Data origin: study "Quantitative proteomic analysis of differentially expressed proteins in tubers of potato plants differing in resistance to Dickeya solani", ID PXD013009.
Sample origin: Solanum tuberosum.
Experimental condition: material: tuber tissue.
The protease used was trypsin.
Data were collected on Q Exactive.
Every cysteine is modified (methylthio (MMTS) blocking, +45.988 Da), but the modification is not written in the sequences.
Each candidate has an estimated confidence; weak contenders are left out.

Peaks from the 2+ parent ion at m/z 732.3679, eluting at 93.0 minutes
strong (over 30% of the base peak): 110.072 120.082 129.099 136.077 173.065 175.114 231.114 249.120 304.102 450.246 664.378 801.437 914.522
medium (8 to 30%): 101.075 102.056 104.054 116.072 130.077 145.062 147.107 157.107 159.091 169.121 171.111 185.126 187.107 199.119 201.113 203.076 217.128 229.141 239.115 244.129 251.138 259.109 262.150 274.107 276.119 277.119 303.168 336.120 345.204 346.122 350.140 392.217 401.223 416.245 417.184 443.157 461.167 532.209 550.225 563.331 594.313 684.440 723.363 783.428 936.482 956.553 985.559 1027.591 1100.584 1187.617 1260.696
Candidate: EFSDALHTIFQR (confident, 99%)
PTMs: none; Precursor mass error: +0.5 ppm; Share of listed intensity explained: 48%; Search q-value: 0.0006; Observed mass: 1462.721 Da; Stretches of unproven order: E1-F2, F10-R12
Peak assignments: 102.056 [a1], 110.072 [H immonium], 120.082 [F immonium], 157.107 [y1-18], 239.115 [HT internal], 249.120 [a2], 259.109 [b2-18], 277.119 [b2], 392.217 [y6-18^2], 401.223 [y6^2], 450.246 [y3], 461.167 [b4-18], 532.209 [b5-18], 563.331 [y4], 594.313 [y10^2], 664.378 [y5], 723.363 [precursor-18^2], 783.428 [y6-18], 801.437 [y6], 914.522 [y7], 985.559 [y8], 1100.584 [y9], 1187.617 [y10]